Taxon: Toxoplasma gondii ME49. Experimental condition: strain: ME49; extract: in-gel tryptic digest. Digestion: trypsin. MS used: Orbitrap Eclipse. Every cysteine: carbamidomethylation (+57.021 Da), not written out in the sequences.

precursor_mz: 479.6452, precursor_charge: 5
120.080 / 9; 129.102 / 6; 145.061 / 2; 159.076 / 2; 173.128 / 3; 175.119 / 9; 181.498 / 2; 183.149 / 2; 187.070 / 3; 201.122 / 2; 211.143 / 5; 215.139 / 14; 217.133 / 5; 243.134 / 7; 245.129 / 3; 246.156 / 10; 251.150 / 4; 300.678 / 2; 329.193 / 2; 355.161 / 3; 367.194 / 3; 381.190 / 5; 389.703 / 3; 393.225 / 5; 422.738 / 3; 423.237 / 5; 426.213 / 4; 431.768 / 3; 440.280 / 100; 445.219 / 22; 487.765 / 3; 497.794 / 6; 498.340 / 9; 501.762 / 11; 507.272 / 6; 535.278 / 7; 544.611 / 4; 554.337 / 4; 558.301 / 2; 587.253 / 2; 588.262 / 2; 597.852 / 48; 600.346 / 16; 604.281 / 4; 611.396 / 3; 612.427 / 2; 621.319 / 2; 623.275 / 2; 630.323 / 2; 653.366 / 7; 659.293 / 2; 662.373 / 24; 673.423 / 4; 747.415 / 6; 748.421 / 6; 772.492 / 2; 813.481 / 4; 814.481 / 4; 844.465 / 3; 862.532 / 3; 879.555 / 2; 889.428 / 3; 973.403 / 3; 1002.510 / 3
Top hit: HLFHPEQLISGKEDAANNFAR
Est. probability: 99%
Next best: nothing close
Molecular formula: C106H160N32O32; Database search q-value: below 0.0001; Observed mass: 2393.190 Da; Order not fixed by the main ion series: H1-L2, F3-H4, P5-E6, S10-G11, K12-D14
Assignments: 175.119 = y1 +R, 246.156 = y2 +A, 393.225 = y3 +F, 507.272 = y4 +N, 621.319 = y5 +N, 251.150 = b2 +HL, 535.278 = b4 +FH, 381.190 = b6^2 +PE, 889.428 = b7 +Q, 445.219 = b7^2, 1002.510 = b8 +L, 501.762 = b8^2, 558.301 = b9^2 +I, 630.323 = b11^2 +SG, 544.611 = b14^3 +KED, 604.281 = y5-NH3, 355.161 = internal PEQ, 120.080 = immonium F